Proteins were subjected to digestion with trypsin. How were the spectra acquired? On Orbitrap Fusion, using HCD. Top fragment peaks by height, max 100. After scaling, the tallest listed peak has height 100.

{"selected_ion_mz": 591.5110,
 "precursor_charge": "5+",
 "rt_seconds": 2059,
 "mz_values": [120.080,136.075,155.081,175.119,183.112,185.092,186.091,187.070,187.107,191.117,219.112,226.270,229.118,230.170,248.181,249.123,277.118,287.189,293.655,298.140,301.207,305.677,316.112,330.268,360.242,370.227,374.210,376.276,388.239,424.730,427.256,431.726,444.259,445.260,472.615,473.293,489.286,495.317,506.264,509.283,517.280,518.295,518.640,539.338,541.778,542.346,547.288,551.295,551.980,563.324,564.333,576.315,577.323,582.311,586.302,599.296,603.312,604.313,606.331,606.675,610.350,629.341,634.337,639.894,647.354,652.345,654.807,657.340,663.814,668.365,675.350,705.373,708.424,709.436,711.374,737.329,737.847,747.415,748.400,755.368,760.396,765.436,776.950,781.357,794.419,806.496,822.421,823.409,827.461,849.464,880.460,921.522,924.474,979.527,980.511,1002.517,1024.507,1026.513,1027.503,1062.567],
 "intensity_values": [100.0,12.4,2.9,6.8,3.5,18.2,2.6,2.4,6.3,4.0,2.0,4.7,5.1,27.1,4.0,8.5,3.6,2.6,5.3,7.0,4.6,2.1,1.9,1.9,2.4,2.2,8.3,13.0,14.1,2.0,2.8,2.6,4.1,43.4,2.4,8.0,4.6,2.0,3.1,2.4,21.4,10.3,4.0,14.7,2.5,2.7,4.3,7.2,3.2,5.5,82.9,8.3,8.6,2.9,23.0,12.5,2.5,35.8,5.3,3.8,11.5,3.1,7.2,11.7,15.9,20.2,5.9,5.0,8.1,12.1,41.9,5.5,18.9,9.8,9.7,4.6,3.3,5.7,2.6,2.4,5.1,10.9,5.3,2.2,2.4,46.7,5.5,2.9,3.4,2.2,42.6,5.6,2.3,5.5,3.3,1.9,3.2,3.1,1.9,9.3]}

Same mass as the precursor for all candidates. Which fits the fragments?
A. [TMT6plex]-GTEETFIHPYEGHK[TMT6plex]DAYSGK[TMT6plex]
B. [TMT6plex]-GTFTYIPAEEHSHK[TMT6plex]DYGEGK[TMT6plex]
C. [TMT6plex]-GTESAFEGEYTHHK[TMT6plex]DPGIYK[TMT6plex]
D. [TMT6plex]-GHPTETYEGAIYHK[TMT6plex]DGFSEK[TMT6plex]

C

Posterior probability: 99%
Fragment matches: 120.080 Imm-F, 806.496 y5, 675.350 b5, 604.313 b4, 230.170 cleaved tag, 586.302 b4-H2O, 517.280 b3, 708.424 y8++, 647.354 a5, 539.338 y2, 388.239 b2, 376.276 y1, 136.075 Imm-Y, 668.365 y13+++, 639.894 y7++, 610.350 int. HK[TMT6plex]D, 518.295 y9+++, 709.436 y4, 711.374 y14+++, 249.123 int. FE-CO, 576.315 a4, 473.293 int. K[TMT6plex]D, 921.522 y6, 822.421 b6, 776.950 y9++, 606.331 y11+++, 760.396 y15+++, 657.340 b5-H2O, 489.286 a3, 191.117 int. AF-CO, 277.118 int. FE, 551.980 y10+++, 155.081 int. PG, 287.189 b1, 794.419 a6, 187.070 int. EG, 472.615 y8+++, 360.242 a2, 370.227 b2-H2O, 219.112 int. AF, 316.112 int. EGE